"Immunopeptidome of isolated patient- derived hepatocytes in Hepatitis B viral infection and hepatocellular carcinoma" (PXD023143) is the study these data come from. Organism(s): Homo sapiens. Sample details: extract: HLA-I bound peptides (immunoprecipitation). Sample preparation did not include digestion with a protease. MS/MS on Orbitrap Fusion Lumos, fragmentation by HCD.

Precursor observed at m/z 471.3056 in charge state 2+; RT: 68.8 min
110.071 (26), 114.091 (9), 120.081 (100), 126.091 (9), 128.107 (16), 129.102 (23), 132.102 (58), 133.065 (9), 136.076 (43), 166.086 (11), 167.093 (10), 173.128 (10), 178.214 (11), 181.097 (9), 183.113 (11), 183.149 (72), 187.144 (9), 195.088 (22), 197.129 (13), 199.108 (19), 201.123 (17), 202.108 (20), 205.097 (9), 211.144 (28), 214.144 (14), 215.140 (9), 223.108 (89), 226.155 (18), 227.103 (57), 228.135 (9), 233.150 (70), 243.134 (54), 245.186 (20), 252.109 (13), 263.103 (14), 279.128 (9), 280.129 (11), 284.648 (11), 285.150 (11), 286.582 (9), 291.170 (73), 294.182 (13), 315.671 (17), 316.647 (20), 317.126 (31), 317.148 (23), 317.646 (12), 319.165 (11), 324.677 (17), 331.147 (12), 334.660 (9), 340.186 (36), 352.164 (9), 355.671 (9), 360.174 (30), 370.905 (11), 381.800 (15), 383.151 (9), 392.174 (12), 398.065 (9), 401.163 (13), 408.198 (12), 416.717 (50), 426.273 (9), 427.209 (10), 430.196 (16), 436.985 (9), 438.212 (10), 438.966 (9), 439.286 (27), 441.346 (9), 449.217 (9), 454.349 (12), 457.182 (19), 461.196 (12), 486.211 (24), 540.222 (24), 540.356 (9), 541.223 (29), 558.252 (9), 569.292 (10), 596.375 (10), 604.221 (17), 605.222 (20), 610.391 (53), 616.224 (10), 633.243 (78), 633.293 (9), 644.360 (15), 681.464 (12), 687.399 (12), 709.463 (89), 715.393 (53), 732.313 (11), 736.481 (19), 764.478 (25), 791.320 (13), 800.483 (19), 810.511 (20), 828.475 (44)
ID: KPSIIAVTL, 90%
PTMs: none | Calculated monoisotopic mass: 940.5957 Da | Precursor mass error: +1.0 ppm | Matched intensity: 16% | Organism: Homo sapiens
Marked peaks: 114.091 = y1-18, 132.102 = y1, 215.140 = y2-18, 226.155 = b2, 233.150 = y2, 426.273 = b4, 610.391 = b6, 681.464 = a7, 709.463 = b7, 810.511 = b8